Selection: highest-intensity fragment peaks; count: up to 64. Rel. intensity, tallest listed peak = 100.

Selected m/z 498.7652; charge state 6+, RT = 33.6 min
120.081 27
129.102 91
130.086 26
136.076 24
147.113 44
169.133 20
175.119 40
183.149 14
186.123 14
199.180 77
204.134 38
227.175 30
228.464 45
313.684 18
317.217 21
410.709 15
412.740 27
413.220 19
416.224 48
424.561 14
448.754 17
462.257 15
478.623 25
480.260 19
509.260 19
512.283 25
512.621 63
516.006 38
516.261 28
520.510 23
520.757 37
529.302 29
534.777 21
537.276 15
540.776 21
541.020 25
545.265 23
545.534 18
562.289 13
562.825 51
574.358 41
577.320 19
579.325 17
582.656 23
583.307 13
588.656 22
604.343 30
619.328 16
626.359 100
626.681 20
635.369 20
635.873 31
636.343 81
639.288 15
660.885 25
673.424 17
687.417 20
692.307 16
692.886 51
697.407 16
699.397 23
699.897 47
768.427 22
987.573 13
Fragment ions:
- y6, 626.359
- b6, 636.343
- y4, 416.224
- y1, 175.119
- y5, 529.302
- y5-NH3, 512.283
- a2, 169.133
- y6++, 313.684
- b5, 579.325
- b6-NH3, 619.328
- y7, 697.407
- int. PREPG, 537.276
- b5-NH3, 562.289
Sequence: VPREPGVHTGSSRPPAPSSHGSLAPLGPSR 0.60; else something else 0.40

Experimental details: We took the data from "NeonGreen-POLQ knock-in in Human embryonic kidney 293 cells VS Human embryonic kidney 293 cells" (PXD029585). Sample origin: Homo sapiens. Sample conditions: strain: HEK-293T; material: nuclear extract; extract: mNeonGreen-Trap immunoprecipitation. The digestion used trypsin. Fragmentation by HCD; spectra measured on Orbitrap Exploris 480.